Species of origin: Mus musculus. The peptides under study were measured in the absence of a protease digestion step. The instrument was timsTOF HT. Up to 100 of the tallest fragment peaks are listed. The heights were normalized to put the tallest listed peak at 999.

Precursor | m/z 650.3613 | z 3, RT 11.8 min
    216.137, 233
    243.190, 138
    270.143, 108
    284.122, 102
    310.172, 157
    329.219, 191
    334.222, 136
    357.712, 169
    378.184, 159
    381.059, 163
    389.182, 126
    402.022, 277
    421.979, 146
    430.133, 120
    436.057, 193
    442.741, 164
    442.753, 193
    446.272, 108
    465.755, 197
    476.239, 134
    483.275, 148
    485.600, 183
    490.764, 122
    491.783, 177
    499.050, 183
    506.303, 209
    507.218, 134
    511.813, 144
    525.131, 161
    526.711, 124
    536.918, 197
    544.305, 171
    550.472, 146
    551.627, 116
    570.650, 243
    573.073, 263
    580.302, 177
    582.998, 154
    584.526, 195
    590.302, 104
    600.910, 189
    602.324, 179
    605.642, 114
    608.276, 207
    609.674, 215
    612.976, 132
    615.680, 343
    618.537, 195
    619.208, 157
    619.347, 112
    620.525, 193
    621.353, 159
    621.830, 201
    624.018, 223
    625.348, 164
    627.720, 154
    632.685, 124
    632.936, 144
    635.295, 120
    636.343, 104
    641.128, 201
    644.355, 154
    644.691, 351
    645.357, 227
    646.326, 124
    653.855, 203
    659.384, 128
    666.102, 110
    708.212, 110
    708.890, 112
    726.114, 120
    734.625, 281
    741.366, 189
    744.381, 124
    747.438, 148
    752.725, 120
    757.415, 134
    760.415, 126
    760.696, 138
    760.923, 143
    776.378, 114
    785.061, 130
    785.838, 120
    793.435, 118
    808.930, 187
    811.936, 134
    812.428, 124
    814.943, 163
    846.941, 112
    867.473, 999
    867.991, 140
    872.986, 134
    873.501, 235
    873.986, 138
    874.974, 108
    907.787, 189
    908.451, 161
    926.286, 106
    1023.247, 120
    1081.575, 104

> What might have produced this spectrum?
SKLTNVATSVSNKSQAKVS, 0.99

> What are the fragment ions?
867.473	y17^2
644.691	prec-17^3
216.137	b2
653.855	y13^2
465.755	y9-18^2
329.219	b3
808.930	b16^2
602.324	y6-17
544.305	b5
357.712	b7^2
442.741	b9-18^2
621.353	y18^3
310.172	y6^2
644.355	prec-18^3
747.438	y7
760.923	y15^2+i
872.986	b17^2
760.415	y15^2
619.347	y6